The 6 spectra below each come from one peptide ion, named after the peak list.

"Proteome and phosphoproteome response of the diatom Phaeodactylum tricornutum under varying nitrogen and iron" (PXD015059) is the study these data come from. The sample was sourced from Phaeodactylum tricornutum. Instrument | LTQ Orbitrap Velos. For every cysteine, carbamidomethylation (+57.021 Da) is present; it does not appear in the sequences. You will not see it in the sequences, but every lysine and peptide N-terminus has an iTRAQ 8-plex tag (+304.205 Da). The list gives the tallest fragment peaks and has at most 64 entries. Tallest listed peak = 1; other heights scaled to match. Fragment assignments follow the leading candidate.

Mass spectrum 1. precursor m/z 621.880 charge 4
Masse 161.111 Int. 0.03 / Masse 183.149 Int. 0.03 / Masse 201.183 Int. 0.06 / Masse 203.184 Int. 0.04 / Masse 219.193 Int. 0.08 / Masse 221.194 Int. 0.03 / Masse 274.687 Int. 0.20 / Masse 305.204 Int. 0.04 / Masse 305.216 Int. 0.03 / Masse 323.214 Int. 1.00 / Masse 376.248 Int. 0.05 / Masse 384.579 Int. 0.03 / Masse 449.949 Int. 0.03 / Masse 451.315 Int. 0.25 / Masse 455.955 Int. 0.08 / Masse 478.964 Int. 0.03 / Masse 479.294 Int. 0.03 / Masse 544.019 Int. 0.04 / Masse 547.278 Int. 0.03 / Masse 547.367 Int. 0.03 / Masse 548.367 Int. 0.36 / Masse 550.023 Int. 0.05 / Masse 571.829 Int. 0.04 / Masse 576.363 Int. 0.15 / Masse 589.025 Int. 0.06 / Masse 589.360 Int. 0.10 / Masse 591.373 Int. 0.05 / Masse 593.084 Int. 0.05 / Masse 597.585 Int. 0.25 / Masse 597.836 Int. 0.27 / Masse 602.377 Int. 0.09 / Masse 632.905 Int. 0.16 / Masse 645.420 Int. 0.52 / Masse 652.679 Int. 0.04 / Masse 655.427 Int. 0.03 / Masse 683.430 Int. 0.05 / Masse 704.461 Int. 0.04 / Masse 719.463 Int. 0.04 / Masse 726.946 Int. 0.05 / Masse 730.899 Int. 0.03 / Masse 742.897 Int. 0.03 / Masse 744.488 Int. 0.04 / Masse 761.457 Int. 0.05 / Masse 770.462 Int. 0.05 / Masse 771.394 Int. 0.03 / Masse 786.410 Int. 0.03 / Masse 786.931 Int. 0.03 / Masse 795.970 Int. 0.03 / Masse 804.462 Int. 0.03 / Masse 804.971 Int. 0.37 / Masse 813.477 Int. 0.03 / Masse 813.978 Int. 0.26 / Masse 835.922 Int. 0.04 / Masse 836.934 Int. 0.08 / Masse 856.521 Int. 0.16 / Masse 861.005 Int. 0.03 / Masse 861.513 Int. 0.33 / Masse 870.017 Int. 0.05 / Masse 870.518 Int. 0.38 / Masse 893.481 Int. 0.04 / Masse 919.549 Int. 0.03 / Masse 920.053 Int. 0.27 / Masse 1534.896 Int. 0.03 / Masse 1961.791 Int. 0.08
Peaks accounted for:
  274.687 y2 2+
  305.216 cleaved tag
  323.214 y3 2+
  376.248 b1
  451.315 y1
  548.367 y2
  576.363 b5 2+
  632.905 b6 2+
  645.420 y3
  683.430 b7 2+
  726.946 b8 2+
  744.488 y4
  761.457 b9-H2O 2+
  770.462 b9 2+
  804.971 b10-H2O 2+
  813.978 b10 2+
  861.513 b11-H2O 2+
  870.518 b11 2+
  920.053 b12 2+
Leading candidate: ATIEKITSSSLVPPK picked at isotope +1
Estimated confidence: near certain, 99%

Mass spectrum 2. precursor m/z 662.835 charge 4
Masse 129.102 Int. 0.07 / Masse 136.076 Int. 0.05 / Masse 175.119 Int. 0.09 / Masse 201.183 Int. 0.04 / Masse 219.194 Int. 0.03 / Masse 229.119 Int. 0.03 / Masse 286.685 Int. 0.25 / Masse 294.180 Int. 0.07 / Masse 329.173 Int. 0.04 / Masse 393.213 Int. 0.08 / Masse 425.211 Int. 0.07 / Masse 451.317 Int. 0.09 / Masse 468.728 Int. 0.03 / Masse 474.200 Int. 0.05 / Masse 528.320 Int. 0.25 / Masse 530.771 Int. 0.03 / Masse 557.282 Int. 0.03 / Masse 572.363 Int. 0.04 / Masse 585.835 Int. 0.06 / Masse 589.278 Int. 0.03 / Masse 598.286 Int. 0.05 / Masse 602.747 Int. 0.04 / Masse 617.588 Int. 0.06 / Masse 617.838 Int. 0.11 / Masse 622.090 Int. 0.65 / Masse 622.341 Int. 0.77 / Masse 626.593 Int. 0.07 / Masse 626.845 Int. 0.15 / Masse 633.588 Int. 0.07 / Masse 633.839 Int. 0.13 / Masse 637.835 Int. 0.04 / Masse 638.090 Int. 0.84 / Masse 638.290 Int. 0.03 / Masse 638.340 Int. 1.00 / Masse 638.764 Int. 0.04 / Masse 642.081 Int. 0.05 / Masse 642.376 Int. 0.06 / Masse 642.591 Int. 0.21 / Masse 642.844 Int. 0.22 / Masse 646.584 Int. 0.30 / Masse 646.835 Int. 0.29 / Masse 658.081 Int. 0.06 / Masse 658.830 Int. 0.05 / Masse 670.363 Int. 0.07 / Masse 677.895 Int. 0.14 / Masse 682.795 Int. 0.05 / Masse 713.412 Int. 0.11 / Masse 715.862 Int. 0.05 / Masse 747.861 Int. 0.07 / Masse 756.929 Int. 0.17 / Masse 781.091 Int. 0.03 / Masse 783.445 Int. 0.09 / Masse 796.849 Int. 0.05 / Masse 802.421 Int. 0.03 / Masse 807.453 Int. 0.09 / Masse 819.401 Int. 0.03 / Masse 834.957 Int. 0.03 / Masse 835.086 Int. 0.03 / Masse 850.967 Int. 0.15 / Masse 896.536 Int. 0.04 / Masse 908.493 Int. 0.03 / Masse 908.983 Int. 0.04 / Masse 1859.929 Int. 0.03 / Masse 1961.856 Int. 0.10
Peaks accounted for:
  175.119 y1
  286.685 y4 2+
  294.180 b3-H3PO4 2+
  425.211 b5-H3PO4 2+
  468.728 b6-H3PO4 2+
  474.200 b5 2+
  528.320 y9 2+
  572.363 y4
  585.835 y10 2+
  598.286 b9-H3PO4 2+
  602.747 b8-H2O 2+
  638.090 prec-H3PO4 4+
  638.340 prec-H3PO4 4+ 13C
  638.764 b9-NH3 2+
  642.376 y11 2+
  646.584 prec-CH4SO 4+
  646.835 prec-CH4SO 4+ 13C
  658.081 prec-H2O 4+
  670.363 y5-NH3
  677.895 y12 2+
  682.795 b10 2+
  713.412 y13 2+
  747.861 b12-H3PO4 2+
  756.929 y14 2+
  783.445 y6-NH3
  796.849 b12 2+
  807.453 y15 2+
  850.967 y16 2+
  896.536 y7-NH3
Leading candidate: RGS[+79.9663]M[+15.9949]DSTSAALDAAILDLQRR picked at isotope +1
Estimated confidence: near certain, 99%

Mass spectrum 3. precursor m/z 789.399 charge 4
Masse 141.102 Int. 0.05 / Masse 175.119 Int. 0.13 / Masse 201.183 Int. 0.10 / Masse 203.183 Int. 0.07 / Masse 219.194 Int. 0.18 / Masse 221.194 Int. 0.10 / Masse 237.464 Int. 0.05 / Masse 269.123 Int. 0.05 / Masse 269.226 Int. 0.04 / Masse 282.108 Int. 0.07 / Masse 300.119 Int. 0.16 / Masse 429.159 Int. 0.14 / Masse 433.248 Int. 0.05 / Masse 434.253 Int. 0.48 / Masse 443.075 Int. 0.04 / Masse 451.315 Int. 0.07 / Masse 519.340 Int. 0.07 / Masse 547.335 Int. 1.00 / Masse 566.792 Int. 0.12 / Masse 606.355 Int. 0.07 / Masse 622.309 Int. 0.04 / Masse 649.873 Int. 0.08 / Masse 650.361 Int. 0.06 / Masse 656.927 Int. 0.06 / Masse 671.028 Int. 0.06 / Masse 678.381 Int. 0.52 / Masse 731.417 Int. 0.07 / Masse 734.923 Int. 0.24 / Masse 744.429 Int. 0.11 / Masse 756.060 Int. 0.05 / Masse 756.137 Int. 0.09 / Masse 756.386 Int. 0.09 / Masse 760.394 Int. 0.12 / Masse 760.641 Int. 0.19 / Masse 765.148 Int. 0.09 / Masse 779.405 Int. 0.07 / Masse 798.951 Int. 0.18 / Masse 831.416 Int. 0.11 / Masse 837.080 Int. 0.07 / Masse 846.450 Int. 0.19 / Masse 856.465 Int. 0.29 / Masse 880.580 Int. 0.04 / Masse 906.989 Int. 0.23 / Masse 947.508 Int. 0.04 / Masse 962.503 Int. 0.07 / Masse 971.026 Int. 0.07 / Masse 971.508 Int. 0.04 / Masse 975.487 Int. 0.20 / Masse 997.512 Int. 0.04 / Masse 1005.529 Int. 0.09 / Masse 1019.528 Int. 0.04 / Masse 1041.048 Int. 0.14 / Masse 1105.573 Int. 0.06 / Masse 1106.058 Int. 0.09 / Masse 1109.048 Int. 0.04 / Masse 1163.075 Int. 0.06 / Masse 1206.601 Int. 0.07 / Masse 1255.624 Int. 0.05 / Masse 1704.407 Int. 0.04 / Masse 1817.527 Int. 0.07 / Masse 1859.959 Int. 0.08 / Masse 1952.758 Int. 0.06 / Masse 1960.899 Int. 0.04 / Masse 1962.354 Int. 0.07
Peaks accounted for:
  175.119 y1
  282.108 int PSD-H2O
  300.119 int PSD
  429.159 int PSDE
  606.355 y7 2+
  649.873 y8 2+
  678.381 y9 2+
  734.923 y10 2+
  779.405 y6
  798.951 y11 2+
  846.450 b5
  856.465 y12 2+
  906.989 y13 2+
  947.508 a6
  962.503 y14-NH3 2+
  971.026 y14 2+
  975.487 b6
  1005.529 y15-H3PO4 2+
  1041.048 y16-H3PO4 2+
  1105.573 y17-H3PO4 2+
  1106.058 y17-H3PO4 2+ 13C
Leading candidate: IPSDEEAS[+79.9663]QTDQLGSKNETFLR picked at isotope +1
Estimated confidence: near certain, 98%

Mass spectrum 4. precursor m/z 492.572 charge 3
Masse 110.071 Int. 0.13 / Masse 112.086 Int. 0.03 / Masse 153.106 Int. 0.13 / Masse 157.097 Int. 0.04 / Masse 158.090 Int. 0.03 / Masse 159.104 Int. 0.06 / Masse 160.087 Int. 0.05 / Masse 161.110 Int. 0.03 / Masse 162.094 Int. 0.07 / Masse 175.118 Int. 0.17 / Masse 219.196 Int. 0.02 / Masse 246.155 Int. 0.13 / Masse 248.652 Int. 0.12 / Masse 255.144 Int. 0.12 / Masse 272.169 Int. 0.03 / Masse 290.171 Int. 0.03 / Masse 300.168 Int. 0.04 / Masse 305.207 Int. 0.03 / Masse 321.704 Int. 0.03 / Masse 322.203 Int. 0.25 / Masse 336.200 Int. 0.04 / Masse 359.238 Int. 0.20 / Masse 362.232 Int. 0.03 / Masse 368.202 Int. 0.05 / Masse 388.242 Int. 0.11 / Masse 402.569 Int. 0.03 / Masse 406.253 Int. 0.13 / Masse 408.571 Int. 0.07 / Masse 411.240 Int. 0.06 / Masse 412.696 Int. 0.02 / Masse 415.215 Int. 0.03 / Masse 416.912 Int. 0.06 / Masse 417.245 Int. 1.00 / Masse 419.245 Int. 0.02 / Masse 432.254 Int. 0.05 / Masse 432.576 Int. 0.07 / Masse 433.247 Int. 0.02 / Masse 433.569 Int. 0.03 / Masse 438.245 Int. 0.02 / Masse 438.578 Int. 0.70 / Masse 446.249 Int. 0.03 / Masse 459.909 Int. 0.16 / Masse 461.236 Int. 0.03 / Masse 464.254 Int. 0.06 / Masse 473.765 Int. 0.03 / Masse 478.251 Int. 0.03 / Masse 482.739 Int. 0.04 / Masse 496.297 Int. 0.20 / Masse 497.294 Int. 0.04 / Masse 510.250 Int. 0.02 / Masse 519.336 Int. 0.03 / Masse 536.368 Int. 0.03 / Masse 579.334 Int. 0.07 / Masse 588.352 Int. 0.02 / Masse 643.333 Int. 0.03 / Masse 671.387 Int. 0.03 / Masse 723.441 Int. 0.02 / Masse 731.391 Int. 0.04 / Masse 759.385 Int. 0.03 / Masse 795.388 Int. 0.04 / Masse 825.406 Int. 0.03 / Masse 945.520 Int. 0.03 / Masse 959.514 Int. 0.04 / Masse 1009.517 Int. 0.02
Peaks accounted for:
  110.071 Imm-H
  112.086 Imm-R-NH3
  158.090 y1-NH3
  175.118 y1
  246.155 y2
  248.652 y4 2+
  305.207 cleaved tag
  359.238 y3
  459.909 prec-H3PO4 3+
  496.297 y4
  497.294 y4 13C
  510.250 b6-H3PO4 2+
  519.336 b2
  579.334 y5-CH4SO
  643.333 y5
Leading candidate: TIS[+79.9663]M[+15.9949]M[+15.9949]HLAR
Estimated confidence: near certain, 98%

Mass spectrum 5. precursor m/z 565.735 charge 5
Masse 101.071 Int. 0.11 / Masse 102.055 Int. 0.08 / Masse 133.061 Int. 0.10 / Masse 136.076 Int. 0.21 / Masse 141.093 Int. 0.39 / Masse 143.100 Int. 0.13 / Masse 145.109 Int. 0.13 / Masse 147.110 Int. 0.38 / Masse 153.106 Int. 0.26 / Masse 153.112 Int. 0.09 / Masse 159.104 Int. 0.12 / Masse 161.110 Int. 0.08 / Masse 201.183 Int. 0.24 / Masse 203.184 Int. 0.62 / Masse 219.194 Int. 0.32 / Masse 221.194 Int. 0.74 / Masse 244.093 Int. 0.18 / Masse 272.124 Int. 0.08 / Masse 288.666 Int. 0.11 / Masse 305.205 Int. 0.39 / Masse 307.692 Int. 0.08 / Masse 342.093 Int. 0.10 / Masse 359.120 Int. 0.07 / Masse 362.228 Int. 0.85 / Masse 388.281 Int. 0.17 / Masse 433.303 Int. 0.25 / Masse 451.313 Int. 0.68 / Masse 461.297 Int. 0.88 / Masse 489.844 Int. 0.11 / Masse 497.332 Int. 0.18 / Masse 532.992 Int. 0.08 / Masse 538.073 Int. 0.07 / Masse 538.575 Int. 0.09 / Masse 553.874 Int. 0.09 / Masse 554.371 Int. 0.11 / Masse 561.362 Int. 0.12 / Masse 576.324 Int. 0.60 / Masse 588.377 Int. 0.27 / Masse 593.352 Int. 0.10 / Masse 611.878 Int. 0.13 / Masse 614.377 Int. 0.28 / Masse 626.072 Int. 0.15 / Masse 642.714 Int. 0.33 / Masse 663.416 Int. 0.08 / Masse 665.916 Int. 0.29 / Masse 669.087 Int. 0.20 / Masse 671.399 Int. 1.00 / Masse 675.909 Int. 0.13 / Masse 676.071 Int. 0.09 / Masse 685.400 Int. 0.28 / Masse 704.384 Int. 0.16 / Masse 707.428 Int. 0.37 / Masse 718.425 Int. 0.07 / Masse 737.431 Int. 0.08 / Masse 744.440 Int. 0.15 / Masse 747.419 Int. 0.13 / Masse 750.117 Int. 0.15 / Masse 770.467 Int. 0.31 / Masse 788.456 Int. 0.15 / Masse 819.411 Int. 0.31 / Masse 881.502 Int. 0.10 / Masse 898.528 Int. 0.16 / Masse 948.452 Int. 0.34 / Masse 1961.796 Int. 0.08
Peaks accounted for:
  101.071 Imm-Q
  102.055 Imm-E
  136.076 Imm-Y
  244.093 int DQ
  305.205 cleaved tag
  307.692 y2 2+
  359.120 int DQD
  362.228 b1
  433.303 a2
  451.313 y1
  461.297 b2
  561.362 int KQ
  576.324 b3
  588.377 y7 3+
  614.377 y2
  626.072 y8 3+
  642.714 b9 3+
  665.916 y6 2+
  669.087 y9 3+
  671.399 y3
  685.400 b10 3+
  704.384 b4
  707.428 y10 3+
  718.425 b11 3+
  737.431 b12 3+
  747.419 b8 2+
  750.117 y11 3+
  770.467 y4
  788.456 y12 3+
  819.411 b5
  881.502 y5-NH3
  898.528 y5
  948.452 b6
Leading candidate: GVDQDELKKQVGYK picked at isotope +1
Estimated confidence: near certain, 99%

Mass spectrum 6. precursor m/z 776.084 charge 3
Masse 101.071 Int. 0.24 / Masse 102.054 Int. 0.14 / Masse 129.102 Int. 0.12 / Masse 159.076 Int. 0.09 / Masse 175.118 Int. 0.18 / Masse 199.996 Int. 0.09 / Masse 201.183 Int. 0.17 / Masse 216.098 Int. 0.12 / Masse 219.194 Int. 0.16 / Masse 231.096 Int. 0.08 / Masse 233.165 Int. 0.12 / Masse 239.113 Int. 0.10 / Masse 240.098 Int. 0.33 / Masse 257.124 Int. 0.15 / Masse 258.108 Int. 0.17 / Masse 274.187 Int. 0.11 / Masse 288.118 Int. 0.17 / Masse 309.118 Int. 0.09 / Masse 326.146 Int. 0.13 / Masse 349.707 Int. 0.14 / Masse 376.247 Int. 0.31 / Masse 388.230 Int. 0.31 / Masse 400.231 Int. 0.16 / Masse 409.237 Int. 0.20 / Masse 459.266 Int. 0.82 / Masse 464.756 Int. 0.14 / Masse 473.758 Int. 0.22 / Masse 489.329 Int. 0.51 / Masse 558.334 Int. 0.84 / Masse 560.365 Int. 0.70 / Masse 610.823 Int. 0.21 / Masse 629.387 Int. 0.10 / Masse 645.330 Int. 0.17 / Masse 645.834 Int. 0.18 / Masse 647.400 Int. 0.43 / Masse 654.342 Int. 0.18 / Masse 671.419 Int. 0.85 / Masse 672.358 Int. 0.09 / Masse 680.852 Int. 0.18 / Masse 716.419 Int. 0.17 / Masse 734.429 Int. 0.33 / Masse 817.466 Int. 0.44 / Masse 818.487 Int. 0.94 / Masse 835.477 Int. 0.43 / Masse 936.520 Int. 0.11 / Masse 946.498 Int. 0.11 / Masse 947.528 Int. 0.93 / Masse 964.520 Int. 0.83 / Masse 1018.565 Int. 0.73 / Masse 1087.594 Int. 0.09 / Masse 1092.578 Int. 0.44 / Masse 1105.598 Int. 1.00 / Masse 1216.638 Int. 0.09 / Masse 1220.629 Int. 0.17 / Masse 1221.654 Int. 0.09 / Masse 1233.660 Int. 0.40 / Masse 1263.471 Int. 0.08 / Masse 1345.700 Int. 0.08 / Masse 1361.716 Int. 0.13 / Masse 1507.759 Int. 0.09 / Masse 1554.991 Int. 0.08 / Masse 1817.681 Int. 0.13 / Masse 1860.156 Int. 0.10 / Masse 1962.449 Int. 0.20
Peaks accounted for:
  101.071 Imm-Q
  102.054 Imm-E
  159.076 int AS
  175.118 y1
  216.098 int QS
  231.096 int TE
  240.098 int EQ-H2O
  257.124 int QQ
  258.108 int EQ
  274.187 y2
  288.118 int SAE
  376.247 b1
  388.230 y3
  459.266 y4
  489.329 b2
  558.334 y5
  560.365 b3
  629.387 b4-H2O
  647.400 b4
  671.419 y6
  672.358 y12-H2O 2+
  716.419 b5-H2O
  734.429 b5
  817.466 b6-H2O
  818.487 y7
  835.477 b6
  936.520 a7
  947.528 y8
  964.520 b7
  1018.565 y9
  1087.594 y10-H2O
  1092.578 b8
  1105.598 y10
  1216.638 y11-NH3
  1220.629 b9
  1233.660 y11
  1361.716 y12
  1507.759 b12
Leading candidate: ALASSTEQQSAEFLVANVR picked at isotope +1
Estimated confidence: near certain, 99%